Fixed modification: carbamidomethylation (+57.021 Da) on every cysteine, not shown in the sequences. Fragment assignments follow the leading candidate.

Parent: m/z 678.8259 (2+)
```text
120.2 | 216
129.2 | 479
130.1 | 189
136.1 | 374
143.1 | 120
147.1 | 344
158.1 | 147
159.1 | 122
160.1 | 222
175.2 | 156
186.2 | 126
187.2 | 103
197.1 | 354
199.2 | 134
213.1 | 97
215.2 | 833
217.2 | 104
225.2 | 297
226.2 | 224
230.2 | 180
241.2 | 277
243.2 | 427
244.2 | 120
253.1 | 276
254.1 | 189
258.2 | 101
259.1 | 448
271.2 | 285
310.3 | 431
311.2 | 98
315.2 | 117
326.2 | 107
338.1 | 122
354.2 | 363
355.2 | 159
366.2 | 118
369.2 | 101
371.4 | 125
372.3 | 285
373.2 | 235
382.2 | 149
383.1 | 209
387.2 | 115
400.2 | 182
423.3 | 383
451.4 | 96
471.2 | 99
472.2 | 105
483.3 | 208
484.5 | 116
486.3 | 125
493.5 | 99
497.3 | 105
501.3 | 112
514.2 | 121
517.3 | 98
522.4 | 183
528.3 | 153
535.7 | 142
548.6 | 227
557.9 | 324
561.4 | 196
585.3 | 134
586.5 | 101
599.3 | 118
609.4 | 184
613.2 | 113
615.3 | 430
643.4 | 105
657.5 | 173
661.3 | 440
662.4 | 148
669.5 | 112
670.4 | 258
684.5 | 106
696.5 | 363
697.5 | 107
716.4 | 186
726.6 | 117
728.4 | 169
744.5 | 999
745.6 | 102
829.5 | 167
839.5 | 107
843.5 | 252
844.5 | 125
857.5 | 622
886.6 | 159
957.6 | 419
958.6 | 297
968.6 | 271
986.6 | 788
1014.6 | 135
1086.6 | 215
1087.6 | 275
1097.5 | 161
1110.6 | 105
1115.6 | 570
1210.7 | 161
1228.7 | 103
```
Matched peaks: 147.1 y1, 310.3 y2, 423.3 y3, 522.4 y4, 609.4 y5, 696.5 y6, 843.5 y7, 957.6 y8, 1086.6 y9, 143.1 b1, 271.2 b2, 400.2 b3, 514.2 b4, 661.3 b5, 1210.7 b10, 129.2 y1-H2O, 382.2 b3-H2O, 383.1 b3-NH3, 497.3 b4-NH3, 643.4 b5-H2O, 243.2 a2, 372.3 a3, 486.3 a4, 120.2 imm(F), 136.1 imm(Y), 662.4 b5 13C, 697.5 y6 13C, 844.5 y7 13C, 958.6 y8 13C
Best hit: [Formyl]-NQENFSSVLYK [0.75]; alternatively other [0.25]
Measured neutral mass: 1355.637 Da

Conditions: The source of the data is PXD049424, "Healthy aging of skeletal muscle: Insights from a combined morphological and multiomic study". Material from Homo sapiens was analysed. Conditions of this sample: material: skeletal muscle biopsy; clinical group: healthy (no neuromuscular disorder); extract: whole tissue protein lysate, tryptic digest. Digestion was done with trypsin. The mass spectrometer used was Orbitrap Fusion Lumos, with HCD as the fragmentation method. Fragment m/z values are accurate only to about 0.5.